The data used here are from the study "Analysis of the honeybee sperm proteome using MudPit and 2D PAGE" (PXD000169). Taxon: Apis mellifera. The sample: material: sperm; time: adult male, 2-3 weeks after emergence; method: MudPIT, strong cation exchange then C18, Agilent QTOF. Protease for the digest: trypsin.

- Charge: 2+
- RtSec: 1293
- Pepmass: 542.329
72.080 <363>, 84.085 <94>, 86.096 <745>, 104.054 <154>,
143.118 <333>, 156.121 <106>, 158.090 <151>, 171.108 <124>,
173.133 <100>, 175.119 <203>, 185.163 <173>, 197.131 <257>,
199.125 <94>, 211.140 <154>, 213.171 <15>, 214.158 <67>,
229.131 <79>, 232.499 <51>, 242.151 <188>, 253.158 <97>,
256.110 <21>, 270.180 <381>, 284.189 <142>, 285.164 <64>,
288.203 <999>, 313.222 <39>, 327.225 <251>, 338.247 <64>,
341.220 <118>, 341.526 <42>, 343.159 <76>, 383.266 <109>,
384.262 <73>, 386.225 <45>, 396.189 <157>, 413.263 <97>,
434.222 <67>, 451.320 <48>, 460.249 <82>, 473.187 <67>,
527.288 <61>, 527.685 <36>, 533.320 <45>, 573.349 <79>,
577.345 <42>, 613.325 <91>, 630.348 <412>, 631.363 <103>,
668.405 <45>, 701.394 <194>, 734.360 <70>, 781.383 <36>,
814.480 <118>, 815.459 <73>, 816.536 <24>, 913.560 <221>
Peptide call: GLVIAGIGDLR (firm, 99%)
Mods: none | Monoisotopic mass: 1082.6448 Da | Cleavages seen: 8 of 10 | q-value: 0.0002 | Source protein: Mitochondrial pyruvate carrier (724499, A0A7M7FY29) | Residues: 50-60 | Precursor neutral mass: 1082.643 Da | Specificity: one end was not made by the enzyme | Order not fixed by the main ion series: G1-L2, G8-D9
Assigned peaks: 175.119 [y1], 288.203 [y2], 460.249 [y4], 573.349 [y5], 630.348 [y6], 701.394 [y7], 814.480 [y8], 913.560 [y9], 171.108 [b2], 270.180 [b3], 383.266 [b4], 158.090 [y1-NH3], 613.325 [y6-NH3], 143.118 [a2], 533.320 [parent-H2O^2], 242.151 [internal-IAG], 341.220 [internal-VIAG], 343.159 [internal-GIGD], 72.080 [immonium V], 86.096 [immonium L/I]